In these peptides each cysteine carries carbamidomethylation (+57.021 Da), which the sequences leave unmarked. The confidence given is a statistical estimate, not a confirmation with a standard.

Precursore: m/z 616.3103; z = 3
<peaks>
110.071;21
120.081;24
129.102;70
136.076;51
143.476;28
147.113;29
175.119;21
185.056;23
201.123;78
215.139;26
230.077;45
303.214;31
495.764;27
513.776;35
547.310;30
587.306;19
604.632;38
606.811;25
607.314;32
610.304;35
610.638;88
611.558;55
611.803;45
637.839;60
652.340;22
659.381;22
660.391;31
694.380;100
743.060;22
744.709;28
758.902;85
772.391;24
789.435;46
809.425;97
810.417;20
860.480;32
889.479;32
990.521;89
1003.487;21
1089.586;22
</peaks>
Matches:
#1 DNTELNAVTTELQDRK: 99%
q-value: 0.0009 | Protein: Chromosome condensation protein dpy-27 (dpy-27, P48996) | Position in protein: 546-561 | Organism: Caenorhabditis elegans | Order not shown by the fragments: D1-N2, N6-A7, T10-E11, L12-D14
Ion assignments:
<peaks>
110.071;21 n/a
120.081;24 n/a
129.102;70 y1-H2O
136.076;51 n/a
143.476;28 n/a
147.113;29 y1
175.119;21 n/a
185.056;23 n/a
201.123;78 int(VT)
215.139;26 n/a
230.077;45 b2
303.214;31 y2
495.764;27 y8++
513.776;35 n/a
547.310;30 n/a
587.306;19 n/a
604.632;38 n/a
606.811;25 n/a
607.314;32 n/a
610.304;35 precursor-H2O+++
610.638;88 precursor-NH3+++
611.558;55 n/a
611.803;45 n/a
637.839;60 y11++
652.340;22 n/a
659.381;22 y5
660.391;31 n/a
694.380;100 y12++
743.060;22 n/a
744.709;28 n/a
758.902;85 y13++
772.391;24 n/a
789.435;46 n/a
809.425;97 y14++
810.417;20 n/a
860.480;32 n/a
889.479;32 y7
990.521;89 y8
1003.487;21 n/a
1089.586;22 y9
</peaks>

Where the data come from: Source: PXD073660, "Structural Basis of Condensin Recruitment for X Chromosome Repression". Species of origin: Caenorhabditis elegans. Protein cleavage by trypsin. Instrument used: Orbitrap Ascend.